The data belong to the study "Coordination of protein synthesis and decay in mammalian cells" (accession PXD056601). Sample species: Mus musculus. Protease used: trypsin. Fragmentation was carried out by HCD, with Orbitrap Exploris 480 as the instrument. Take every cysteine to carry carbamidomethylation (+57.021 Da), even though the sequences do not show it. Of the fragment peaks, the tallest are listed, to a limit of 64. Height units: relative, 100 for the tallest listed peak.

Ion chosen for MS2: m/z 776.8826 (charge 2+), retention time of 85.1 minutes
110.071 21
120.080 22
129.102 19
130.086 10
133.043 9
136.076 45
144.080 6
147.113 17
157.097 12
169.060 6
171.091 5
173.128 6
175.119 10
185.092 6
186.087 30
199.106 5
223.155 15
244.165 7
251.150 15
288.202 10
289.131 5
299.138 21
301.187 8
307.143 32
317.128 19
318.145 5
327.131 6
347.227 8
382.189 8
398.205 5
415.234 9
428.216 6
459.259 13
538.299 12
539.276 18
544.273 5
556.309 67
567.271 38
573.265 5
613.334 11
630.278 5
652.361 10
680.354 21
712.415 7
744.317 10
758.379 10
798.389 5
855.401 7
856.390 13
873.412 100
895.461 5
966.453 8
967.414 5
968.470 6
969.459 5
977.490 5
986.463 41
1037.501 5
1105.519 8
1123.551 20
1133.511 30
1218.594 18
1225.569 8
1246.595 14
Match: GQMLHIPTMENGPK
Certainty: 99%
Next best: n/a
Modifications: none
Calculated monoisotopic mass: 1551.7538 Da
Mass error: -2.0 ppm
Intensity explained: 41%
Source protein: Branched-chain-amino-acid aminotransferase, cytosolic (Bcat1, P24288)
Taxon: Mus musculus
Measured neutral mass: 1551.751 Da
Fragment ions:
immonium H: 110.071
y1-H2O: 129.102
y1-NH3: 130.086
y1: 147.113
b2-NH3: 169.060
b2: 186.087
y2: 244.165
a3: 289.131
y3: 301.187
b3: 317.128
internal MLH: 382.189
y4-NH3: 398.205
a5: 539.276
y5: 544.273
b5: 567.271
a6: 652.361
b6: 680.354
y8-H2O: 855.401
y8-NH3: 856.390
y8: 873.412
y10: 1123.551